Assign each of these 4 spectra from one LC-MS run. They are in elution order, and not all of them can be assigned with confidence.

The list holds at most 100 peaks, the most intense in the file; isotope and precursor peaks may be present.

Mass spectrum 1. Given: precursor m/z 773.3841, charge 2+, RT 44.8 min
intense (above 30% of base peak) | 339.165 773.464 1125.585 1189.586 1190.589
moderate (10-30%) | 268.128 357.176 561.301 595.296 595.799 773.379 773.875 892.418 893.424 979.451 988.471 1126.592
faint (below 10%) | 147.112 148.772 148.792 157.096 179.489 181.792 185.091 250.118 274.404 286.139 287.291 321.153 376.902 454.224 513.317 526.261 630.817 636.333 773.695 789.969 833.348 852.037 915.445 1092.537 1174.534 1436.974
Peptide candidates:
1. SPTAPLSPM(ox)SPPGYK, 85%
2. SPTAPLSP(ox)MSPPGYK, 10%
These differ only in where the modification sits.
Protein's organism: Homo sapiens
Measured neutral mass: 1544.754 Da
Specificity: one end was not made by the enzyme
Peak labels (top candidate): y1 147.112 | y5 561.301 | y8 892.418 | y9 979.451 | y10 1092.537 | y11 1189.586 | y11 2+ 595.296 | y12 2+ 630.817 | b2 185.091 | b3 286.139 | b4 357.176 | b5 454.224 | y11-CH4SO 1125.585 | b3-H2O 268.128 | b4-H2O 339.165 | b7-H2O 636.333 | a2 157.096 | p 2+ 773.379 | y11 2+ iso1 595.799 | p 2+ iso1 773.875 | y8 iso1 893.424 | y11-CH4SO iso1 1126.592 | y11 iso1 1190.589

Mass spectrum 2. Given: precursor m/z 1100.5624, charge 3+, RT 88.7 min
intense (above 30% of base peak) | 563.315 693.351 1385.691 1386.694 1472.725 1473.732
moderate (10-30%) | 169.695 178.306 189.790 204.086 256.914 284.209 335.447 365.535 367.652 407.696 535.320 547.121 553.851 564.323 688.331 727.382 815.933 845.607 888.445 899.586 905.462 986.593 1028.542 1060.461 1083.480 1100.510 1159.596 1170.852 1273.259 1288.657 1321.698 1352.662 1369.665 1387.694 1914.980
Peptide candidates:
1. (cam)-KYTLPPGVDPTQVSSSLSPEGTLTVEAPM(ox)PK, 30%
Measured neutral mass: 3298.665 Da
Peak labels: y6 688.331 | y8 888.445 | y11 1159.596 | y12 1288.657 | y13 1385.691 | y13 2+ 693.351 | y14 1472.725 | b4 563.315 | b9 1028.542 | b13 2+ 727.382 | b18 1914.980 | y13-CH4SO 1321.698 | b17-H2O 2+ 905.462 | a4 535.320 | b4 iso1 564.323 | y13 iso1 1386.694 | y13 iso2 1387.694 | y14 iso1 1473.732

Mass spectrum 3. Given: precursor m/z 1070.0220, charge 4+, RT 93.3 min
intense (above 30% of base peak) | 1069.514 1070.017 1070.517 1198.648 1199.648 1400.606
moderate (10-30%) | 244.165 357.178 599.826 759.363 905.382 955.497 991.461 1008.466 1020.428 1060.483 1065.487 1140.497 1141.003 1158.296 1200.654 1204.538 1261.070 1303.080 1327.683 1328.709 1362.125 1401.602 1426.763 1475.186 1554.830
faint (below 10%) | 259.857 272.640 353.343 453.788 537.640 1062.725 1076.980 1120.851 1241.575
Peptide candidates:
1. TQSSGQDGRPQEEPPAEEDLQQITVQVEPAC(cam)SVEIVVPK with an M+2 precursor, 40%
2. TQSSGQDGRPQEEPPAEEDLQQITVQ(deam)VEPAC(cam)SVEIVVPK with an M+1 precursor, 10%
3. TQSSGQDGRPQEEPPAEEDLQQ(deam)ITVQVEPAC(cam)SVEIVVPK with an M+1 precursor, 5%
The extra dalton could be deamidation or an isotope peak.
Measured neutral mass: 4276.059 Da (M+2 peak)
Peak labels (top candidate): y2 244.165 | y11 1198.648 | y11 2+ 599.826 | y12 1327.683 | y13 1426.763 | y14 1554.830 | b13 1400.606 | b21 2+ 1140.497 | b22 2+ 1204.538 | b23 2+ 1261.070 | b24-NH3 2+ 1303.080 | p 4+ 1069.514 | internal DLQ 357.178 | b21 2+ iso1 1141.003 | y11 iso1 1199.648 | y11 iso2 1200.654 | b13 iso1 1401.602

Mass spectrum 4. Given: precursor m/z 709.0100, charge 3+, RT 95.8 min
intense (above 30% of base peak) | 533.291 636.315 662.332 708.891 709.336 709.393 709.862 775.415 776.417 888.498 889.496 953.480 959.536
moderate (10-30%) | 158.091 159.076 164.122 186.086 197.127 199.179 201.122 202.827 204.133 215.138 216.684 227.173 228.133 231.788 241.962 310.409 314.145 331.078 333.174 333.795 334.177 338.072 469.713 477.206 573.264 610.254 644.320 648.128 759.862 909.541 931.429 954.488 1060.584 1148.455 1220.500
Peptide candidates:
1. (cam)-GAGAYIC(cam)GEETALIESIEGK, 65%
Measured neutral mass: 2124.008 Da
Peak labels: y2 204.133 | y3 333.174 | y5 533.291 | y6 662.332 | y7 775.415 | y8 888.498 | y9 959.536 | y10 1060.584 | b2 186.086 | b4 314.145 | b5 477.206 | y6-H2O 644.320 | b11-H2O 1148.455 | a2 158.091 | internal LI-CO 199.179 | internal SI 201.122 | internal LI 227.173 | y7 iso1 776.417 | y8 iso1 889.496

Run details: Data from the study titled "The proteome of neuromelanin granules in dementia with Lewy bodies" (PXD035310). This sample is of Homo sapiens origin. Cleavage enzyme: trypsin. Measured on Orbitrap Fusion Lumos (HCD).